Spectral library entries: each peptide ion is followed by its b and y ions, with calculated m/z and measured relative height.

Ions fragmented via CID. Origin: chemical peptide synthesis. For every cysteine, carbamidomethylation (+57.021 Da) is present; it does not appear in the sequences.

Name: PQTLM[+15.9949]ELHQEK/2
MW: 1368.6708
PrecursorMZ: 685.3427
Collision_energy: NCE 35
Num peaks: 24
226.119 18 b2
276.155 7 y2
327.166 27 b3
327.682 2 y5++
404.214 11 y3
440.250 11 b4
483.739 7 b8++
522.263 2 y8++
541.273 33 y4
547.769 9 b9++
572.787 13 y9++
587.286 9 b5
612.290 42 b10++
636.816 27 y10++
654.357 100 y5
716.328 9 b6
783.400 13 y6
829.412 18 b7
930.435 22 y7
966.471 24 b8
1043.519 18 y8
1094.530 13 b9
1144.567 53 y9
1223.573 11 b10

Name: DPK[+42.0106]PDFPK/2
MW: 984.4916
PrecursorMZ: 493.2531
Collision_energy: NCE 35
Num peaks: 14
147.113 1 y1
213.087 2 b2
244.166 7 y2
383.193 55 b3
387.213 31 y6++
391.234 17 y3
435.740 74 y7++
480.245 2 b4
506.261 1 y4
595.272 10 b5
603.314 100 y5
742.341 10 b6
773.419 11 y6
839.393 2 b7

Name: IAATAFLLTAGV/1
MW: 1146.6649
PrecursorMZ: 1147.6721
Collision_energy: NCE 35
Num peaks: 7
575.319 6 b6
688.403 33 b7
801.487 36 b8
892.514 3 y9
902.535 22 b9
973.572 100 b10
1030.593 86 b11

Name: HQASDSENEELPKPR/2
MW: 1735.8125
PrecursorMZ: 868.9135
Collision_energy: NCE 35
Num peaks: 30
266.125 14 b2
272.172 8 y2
337.162 2 b3
400.267 2 y3
424.194 4 b4
497.319 74 y4
499.694 2 b9++
539.221 34 b5
564.215 2 b10++
599.807 8 y10++
610.404 56 y5
626.253 6 b6
669.284 4 b12++
700.836 4 y12++
733.331 4 b13++
736.355 4 y13++
739.446 28 y6
755.295 14 b7
800.384 68 y14++
982.532 24 y8
998.381 20 b9
1111.574 10 y9
1127.424 38 b10
1198.606 74 y10
1240.508 56 b11
1313.633 14 y11
1400.665 42 y12
1465.655 12 b13
1471.702 100 y13
1599.761 4 y14

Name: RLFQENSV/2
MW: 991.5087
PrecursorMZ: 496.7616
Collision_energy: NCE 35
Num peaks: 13
205.118 11 y2
270.192 4 b2
319.161 4 y3
394.706 2 b6++
417.261 11 b3
438.222 100 b7++
448.204 11 y4
545.319 20 b4
576.262 7 y5
674.362 13 b5
723.331 2 y6
788.405 22 b6
875.437 27 b7

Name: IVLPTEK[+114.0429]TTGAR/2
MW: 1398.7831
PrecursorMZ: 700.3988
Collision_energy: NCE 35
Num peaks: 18
213.160 3 b2
303.178 1 y3
326.244 4 b3
404.225 1 y4
489.254 2 y8++
505.273 4 y5
537.781 100 y9++
594.323 74 y10++
643.857 4 y11++
653.387 2 b6
747.411 4 y6
876.453 3 y7
895.525 2 b7
977.501 2 y8
996.572 1 b8
1074.554 31 y9
1187.638 5 y10
1225.679 1 b11

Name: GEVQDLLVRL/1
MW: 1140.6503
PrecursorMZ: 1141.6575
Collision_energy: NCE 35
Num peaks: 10
387.271 1 y3
500.355 26 y4
613.440 100 y5
642.309 4 b6
728.466 7 y6
755.393 7 b7
854.462 7 b8
856.525 1 y7
955.594 87 y8
1010.563 35 b9

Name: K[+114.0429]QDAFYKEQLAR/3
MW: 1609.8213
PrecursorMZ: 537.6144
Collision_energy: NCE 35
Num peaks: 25
175.119 4 y1
246.156 5 y2
308.674 2 y5++
359.240 9 y3
371.204 6 b2
372.722 15 y6++
434.203 1 b6++
454.253 17 y7++
486.231 13 b3
487.299 25 y4
498.251 1 b7++
527.788 5 y8++
557.268 3 b4
563.306 61 y9++
616.341 50 y5
620.820 100 y10++
626.801 3 b9++
683.344 1 b10++
684.849 25 y11++
704.336 14 b5
718.862 4 b11++
744.436 11 y6
867.400 15 b6
907.500 4 y7
995.495 2 b7

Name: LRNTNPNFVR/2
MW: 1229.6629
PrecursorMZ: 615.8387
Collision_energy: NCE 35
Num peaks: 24
175.119 7 y1
270.192 17 b2
274.187 7 y2
348.693 2 b6++
373.701 2 y6++
384.235 9 b3
405.714 8 b7++
421.256 11 y3
424.225 4 y7++
479.249 35 b8++
481.246 1 y8++
485.283 8 b4
528.783 5 b9++
535.299 5 y4
559.297 32 y9++
599.326 87 b5
632.352 98 y5
696.379 4 b6
746.394 35 y6
810.422 31 b7
847.442 39 y7
957.490 38 b8
961.485 100 y8
1056.558 65 b9

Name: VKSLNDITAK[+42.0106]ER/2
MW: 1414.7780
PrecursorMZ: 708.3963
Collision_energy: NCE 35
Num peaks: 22
228.171 7 b2
304.162 4 y2
315.203 3 b3
329.182 1 b6++
428.287 3 b4
474.267 10 y3
542.330 4 b5
545.304 17 y4
594.815 1 y10++
646.352 43 y5
657.357 17 b6
658.862 30 y11++
759.436 39 y6
770.441 10 b7
871.488 5 b8
874.463 27 y7
942.525 4 b9
988.506 43 y8
1101.590 21 y9
1112.631 4 b10
1188.622 100 y10
1241.674 5 b11

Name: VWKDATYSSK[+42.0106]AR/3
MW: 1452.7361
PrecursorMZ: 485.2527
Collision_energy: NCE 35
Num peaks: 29
175.119 4 y1
208.634 1 y3++
246.156 20 y2
252.150 7 y4++
265.142 1 b4++
286.155 28 b2
295.666 28 y5++
351.184 9 b6++
377.198 28 y6++
414.250 5 b3
416.262 29 y3
427.722 4 y7++
432.716 36 b7++
463.241 13 y8++
476.232 22 b8++
503.294 60 y4
519.748 3 b9++
520.754 3 y9++
529.277 2 b4
584.801 100 y10++
590.326 86 y5
600.314 5 b5
604.801 9 b10++
640.320 3 b11++
677.841 67 y11++
701.362 21 b6
753.389 11 y6
864.425 14 b7
951.457 3 b8

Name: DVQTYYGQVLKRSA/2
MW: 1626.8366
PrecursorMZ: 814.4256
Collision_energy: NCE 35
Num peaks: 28
333.188 20 y3
343.161 8 b3
401.251 2 y7++
429.761 2 y8++
444.209 13 b4
461.283 29 y4
511.293 16 y9++
574.367 37 y5
592.825 10 y10++
607.272 6 b5
643.349 20 y11++
648.335 1 b11++
673.436 24 y6
707.378 54 y12++
726.386 34 b12++
756.912 87 y13++
769.902 26 b13++
770.336 31 b6
801.494 14 y7
827.357 2 b7
858.516 75 y8
955.416 4 b8
1021.579 100 y9
1054.484 13 b9
1167.568 9 b10
1184.642 39 y10
1285.690 35 y11
1413.749 5 y12